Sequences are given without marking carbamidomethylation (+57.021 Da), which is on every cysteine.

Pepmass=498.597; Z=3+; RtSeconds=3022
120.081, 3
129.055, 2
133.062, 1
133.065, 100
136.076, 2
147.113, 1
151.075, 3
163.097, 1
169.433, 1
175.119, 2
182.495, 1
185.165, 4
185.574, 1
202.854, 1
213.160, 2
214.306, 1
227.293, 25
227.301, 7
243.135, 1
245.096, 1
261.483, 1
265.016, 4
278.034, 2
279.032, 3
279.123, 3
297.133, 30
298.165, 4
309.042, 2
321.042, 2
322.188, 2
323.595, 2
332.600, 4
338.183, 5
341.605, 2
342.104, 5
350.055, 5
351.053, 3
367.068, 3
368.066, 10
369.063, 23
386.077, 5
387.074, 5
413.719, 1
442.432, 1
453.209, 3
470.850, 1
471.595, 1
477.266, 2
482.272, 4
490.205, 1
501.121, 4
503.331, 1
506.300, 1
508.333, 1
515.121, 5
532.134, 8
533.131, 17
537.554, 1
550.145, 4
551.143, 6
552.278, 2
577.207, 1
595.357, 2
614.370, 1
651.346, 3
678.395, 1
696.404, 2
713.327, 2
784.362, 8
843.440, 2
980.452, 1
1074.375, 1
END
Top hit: RPDLLTM[Oxidation]VVDYR 90%
Mods: oxidation on M7; Molecular formula: C65H108N18O20S; Theoretical neutral mass: 1492.7708 Da; Bonds covered: 8 of 11; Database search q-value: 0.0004; Protein: Astrocytic phosphoprotein PEA-15 (PEA15, Q15121); Location: 72-83; Order not shown by the fragments: R1-L4
Peak annotations: imm(Y) = 136.076 | y1 = 175.119 | y2 = 338.183 | y3 = 453.209 | p-CH4SO+++ = 477.266 | b4 = 482.272 | y4 = 552.278 | b5 = 595.357 | y5 = 651.346 | b6-H2O = 678.395 | b6 = 696.404 | b7 = 843.440

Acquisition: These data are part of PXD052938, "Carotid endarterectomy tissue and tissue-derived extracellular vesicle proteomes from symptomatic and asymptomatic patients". The sample was prepared from Homo sapiens. Peptides were produced with trypsin as the protease. Spectra were recorded on Orbitrap Exploris 480 using HCD fragmentation.